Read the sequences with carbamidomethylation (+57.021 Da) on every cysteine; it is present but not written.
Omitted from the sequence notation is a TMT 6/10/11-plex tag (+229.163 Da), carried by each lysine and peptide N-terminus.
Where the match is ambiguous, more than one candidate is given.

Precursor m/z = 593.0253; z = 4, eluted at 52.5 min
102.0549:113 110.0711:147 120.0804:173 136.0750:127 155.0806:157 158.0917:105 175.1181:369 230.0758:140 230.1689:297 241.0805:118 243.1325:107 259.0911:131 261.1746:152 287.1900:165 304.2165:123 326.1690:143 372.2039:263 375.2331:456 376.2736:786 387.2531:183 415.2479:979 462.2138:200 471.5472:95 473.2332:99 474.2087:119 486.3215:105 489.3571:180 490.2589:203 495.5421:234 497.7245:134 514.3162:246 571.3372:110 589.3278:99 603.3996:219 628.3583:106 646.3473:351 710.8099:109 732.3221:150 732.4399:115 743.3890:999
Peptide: GQVGGDVNVEM[+15.9949]DAAPGVDLSR + a calcium ion in place of two protons (+37.947 Da) (site open) (prob. 85%)
Neutral mass: 2368.072 Da
Peak assignments: PG internal at 155.0806, y1-NH3 at 158.0917, y1 at 175.1181, GGD internal at 230.0758, tag ion at 230.1689, b1 at 287.1900, y7(2+) at 372.2039, y3 at 375.2331, a2 at 387.2531, b2 at 415.2479, y4-NH3 at 473.2332, a3 at 486.3215, y4 at 490.2589, b3 at 514.3162, b4 at 571.3372, y5 at 589.3278, b5 at 628.3583, y6 at 646.3473, b6 at 743.3890

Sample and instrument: Sample organism: Mus musculus. Affinity purification of biotin-tagged PI3K p110δ from primary mouse CD4+ T cells, compared with control purifications from BirA-only mice, identifies the p110δ interactome. Purifications from unstimulated and TCR-stimulated cells were compared, and the interactome of naïve CD4+ T cells was compared with that of IL-2-expanded T cell blasts. Three independent experiments were TMT10plex-labelled and pooled. Recorded for this sample: material: CD4+ T cell blasts; extract: streptavidin affinity purification; mixed: p110δ-AviTag vs control pull-down, unstimulated vs TCR-stimulated. Protein digestion was performed with trypsin. Fragmentation: HCD; instrument: Q Exactive Plus.